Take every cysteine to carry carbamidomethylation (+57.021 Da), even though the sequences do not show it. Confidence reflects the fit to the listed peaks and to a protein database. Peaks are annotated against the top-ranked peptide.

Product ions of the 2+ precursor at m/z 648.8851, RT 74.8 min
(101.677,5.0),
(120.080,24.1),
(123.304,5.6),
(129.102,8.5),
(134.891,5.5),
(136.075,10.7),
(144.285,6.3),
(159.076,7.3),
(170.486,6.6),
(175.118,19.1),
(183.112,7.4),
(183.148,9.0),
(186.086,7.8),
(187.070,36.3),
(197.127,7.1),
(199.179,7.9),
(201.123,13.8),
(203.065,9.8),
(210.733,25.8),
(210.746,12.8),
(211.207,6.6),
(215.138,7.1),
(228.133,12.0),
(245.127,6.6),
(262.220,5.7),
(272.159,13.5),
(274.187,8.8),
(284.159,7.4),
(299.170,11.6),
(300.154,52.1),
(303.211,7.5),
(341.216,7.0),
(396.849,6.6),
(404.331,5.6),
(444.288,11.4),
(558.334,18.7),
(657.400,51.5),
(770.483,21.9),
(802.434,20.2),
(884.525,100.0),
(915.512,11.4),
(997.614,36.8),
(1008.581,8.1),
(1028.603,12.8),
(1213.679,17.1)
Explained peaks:
175.118: y1
274.187: y2
444.288: y4
558.334: y5
657.400: y6
770.483: y7
884.525: y8
997.614: y9
187.070: b2
300.154: b3
159.076: a2
272.159: a3
228.133: int. IN
341.216: int. LIN
Best hit: DALINIVNGLVR (99%)
Theoretical neutral mass: 1295.7561 Da
Precursor mass error: -0.4 ppm
Matched intensity: 56%
Cleavages seen: 9 of 11
From protein: Uncharacterized protein LOC116287411 isoform X1 (LOC116287411, A0A6P8HBS0)
Residues: 246-257
Observed mass: 1295.756 Da
Residues whose order the peaks leave open: D1-A2, G9-L10

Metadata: Sample organism: Actinia fragacea. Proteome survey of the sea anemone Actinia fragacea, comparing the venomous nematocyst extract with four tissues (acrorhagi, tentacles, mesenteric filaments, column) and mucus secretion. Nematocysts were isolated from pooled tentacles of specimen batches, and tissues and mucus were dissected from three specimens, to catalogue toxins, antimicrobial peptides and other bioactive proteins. Experimental condition: extract: SDT buffer protein extract, trypsin digest. Proteins were proteolysed with trypsin. Instrument: Q Exactive HF.